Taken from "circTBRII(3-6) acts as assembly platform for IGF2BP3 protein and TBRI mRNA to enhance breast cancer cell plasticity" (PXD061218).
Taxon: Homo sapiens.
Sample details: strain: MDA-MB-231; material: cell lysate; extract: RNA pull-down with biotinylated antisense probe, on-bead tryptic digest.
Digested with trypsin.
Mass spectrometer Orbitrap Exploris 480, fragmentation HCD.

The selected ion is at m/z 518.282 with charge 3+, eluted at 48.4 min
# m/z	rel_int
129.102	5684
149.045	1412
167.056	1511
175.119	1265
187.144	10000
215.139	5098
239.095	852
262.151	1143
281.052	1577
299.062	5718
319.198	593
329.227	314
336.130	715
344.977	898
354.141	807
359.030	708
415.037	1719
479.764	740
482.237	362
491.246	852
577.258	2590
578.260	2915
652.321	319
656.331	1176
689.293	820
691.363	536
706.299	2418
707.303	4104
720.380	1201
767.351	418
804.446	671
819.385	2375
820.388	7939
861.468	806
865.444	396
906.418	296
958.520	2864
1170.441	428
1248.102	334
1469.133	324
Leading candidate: IKSEHPGLSIGDTAK
Confidence: highly likely
Monoisotopic mass: 1551.8257 Da
Share of listed intensity explained: 20%
Bond coverage: 8 of 14
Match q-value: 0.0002
Organism: Homo sapiens
Measured neutral mass: 1551.824 Da
Order not fixed by the main ion series: S3-H5, S9-I10, G11-D12, T13-K15
Marked peaks: 129.102 is y1-H2O, 319.198 is y3, 479.764 is y10²⁺, 491.246 is y5, 656.331 is y13²⁺, 691.363 is y7, 720.380 is y14²⁺, 804.446 is y8, 861.468 is y9, 958.520 is y10